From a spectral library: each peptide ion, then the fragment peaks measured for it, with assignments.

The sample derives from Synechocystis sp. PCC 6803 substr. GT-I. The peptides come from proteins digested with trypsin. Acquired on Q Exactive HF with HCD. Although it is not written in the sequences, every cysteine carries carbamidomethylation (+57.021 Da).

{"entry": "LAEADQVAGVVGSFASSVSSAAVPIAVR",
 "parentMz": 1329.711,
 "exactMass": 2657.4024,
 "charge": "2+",
 "peaks": [[274.187, 3.1, "y2"], [315.130, 3.2, "internal-ADQ"], [345.224, 8.5, "y3"], [414.198, 4.0, "internal-ADQV"], [500.234, 4.0, "b5"], [555.361, 100.0, "y5"], [598.319, 2.9], [610.281, 3.6, "b6-18"], [614.278, 6.3], [628.293, 9.4, "b6"], [654.430, 11.6, "y6"], [682.340, 4.9], [685.314, 3.3], [709.351, 4.9, "b7-18"], [710.338, 3.3, "b7-17"], [725.467, 9.8, "y7"], [727.362, 17.0, "b7"], [796.504, 6.1, "y8"], [798.399, 8.7, "b8"], [841.405, 3.6], [855.420, 10.8, "b9"], [883.537, 6.2, "y9"], [926.496, 3.0, "a10"], [936.478, 3.1, "b10-18"], [954.489, 17.3, "b10"], [970.568, 18.8, "y10"], [1043.538, 4.4], [1053.558, 8.3, "b11"], [1069.637, 6.5, "y11"], [1156.670, 10.6, "y12"], [1243.701, 16.9, "y13"], [1314.739, 17.1, "y14"], [1461.807, 12.3, "y15"], [1548.839, 12.4, "y16"], [1605.861, 61.8, "y17"], [1704.930, 52.6, "y18"], [1804.000, 7.4, "y19"], [1861.020, 29.7, "y20"], [1932.057, 36.1, "y21"], [2031.128, 7.0, "y22"]]}
How sure: 99%